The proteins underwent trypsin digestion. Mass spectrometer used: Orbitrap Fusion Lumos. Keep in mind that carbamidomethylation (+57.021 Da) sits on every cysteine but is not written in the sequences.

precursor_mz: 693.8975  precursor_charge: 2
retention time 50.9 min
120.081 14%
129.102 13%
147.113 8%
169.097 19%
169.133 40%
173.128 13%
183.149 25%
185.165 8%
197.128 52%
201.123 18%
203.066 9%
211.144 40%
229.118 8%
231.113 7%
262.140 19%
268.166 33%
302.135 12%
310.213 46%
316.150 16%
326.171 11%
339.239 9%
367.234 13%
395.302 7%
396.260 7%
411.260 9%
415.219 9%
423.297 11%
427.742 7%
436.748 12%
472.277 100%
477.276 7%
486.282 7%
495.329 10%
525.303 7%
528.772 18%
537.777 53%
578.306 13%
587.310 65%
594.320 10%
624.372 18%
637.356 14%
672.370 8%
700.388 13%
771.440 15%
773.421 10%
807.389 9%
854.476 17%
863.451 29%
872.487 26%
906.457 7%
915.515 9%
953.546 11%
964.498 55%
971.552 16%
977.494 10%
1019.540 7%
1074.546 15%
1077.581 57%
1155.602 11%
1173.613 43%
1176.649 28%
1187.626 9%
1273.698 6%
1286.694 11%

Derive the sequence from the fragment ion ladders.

Precursor neutral mass is 1385.780 Da (m/z 693.8975, charge state 2+).

y ladder (C-terminus first), start = water + proton (19.018):
y1 147.113: +128.095 = K
y2 262.140: +115.027 = D
y4 472.277: +210.137 = a gap consistent with L/I + P
y6 700.388: +228.111 = a gap consistent with D + L/I, or E + V, or M + P
y7 863.451: +163.063 = Y
y8 964.498: +101.047 = T
y9 1077.581: +113.083 = L/I
y10 1176.649: +99.068 = V
y11 1273.698: +97.049 = P
From the final y ion to the whole peptide (MH+): 113.09 = L/I

b series, N-terminal end first, starting from the mass of a proton (1.007):
b2 211.144: +210.137 = a gap consistent with L/I + P
b3 310.213: +99.069 = V
b4 423.297: +113.084 = L/I
b(n) 915.515: +492.218 = a gap, left open

Together the steps give LPVLTY[228.111 Da][210.137 Da]DK, with each open stretch written as its mass. L stands for leucine or isoleucine, which have the same mass.

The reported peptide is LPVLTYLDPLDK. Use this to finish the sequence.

- LD: calculated 228.111, observed 228.111
- PL: calculated 210.137, observed 210.137
The peptide's calculated mass is 1385.781 Da.

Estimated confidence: secure
Ions assigned:
- 129.102: y1-H2O
- 147.113: y1
- 169.133: internal PV-CO
- 183.149: a2
- 197.128: internal PV
- 201.123: internal LD-CO
- 211.144: b2
- 229.118: internal LD
- 262.140: y2
- 310.213: b3
- 326.171: internal LDP
- 395.302: a4
- 411.260: internal PVLT
- 423.297: b4
- 472.277: y4
- 637.356: y11++
- 700.388: y6
- 863.451: y7
- 915.515: b8
- 964.498: y8
- 1077.581: y9
- 1176.649: y10
- 1273.698: y11